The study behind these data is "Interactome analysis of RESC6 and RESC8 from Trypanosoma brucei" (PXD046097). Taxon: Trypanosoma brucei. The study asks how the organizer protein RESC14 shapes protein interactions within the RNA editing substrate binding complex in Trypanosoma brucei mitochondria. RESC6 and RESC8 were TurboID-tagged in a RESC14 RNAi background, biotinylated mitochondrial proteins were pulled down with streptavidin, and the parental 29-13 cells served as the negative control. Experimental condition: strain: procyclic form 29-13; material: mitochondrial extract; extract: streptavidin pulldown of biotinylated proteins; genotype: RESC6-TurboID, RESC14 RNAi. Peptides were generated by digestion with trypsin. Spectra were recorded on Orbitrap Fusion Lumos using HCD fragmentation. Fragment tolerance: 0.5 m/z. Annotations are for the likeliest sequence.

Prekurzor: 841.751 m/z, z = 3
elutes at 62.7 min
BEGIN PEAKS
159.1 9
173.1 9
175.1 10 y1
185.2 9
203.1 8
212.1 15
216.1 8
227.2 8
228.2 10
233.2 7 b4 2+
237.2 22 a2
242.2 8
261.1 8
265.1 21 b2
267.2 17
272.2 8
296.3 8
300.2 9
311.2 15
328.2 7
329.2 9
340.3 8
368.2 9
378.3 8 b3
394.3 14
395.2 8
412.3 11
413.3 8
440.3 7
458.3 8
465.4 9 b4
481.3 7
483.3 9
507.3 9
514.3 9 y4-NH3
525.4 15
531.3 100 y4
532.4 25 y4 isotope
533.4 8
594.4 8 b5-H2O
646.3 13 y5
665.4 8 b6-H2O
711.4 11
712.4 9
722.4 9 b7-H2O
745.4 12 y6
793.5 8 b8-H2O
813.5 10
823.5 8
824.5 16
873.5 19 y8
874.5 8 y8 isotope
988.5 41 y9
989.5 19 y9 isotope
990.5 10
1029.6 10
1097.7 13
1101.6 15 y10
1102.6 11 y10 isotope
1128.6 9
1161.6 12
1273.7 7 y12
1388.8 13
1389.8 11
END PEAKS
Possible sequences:
* TYLSFAGAEPNVTALN[Deamidated]GAVDPMQR: fairly confident
Modifications: deamidation on N16
Formula: C110H171N29O37S
Backbone bonds with an ion: 11 of 23
Protein: Uncharacterized protein (Tb11.47.0020, Q387C3)
Location: 234-257
Taxon: Trypanosoma brucei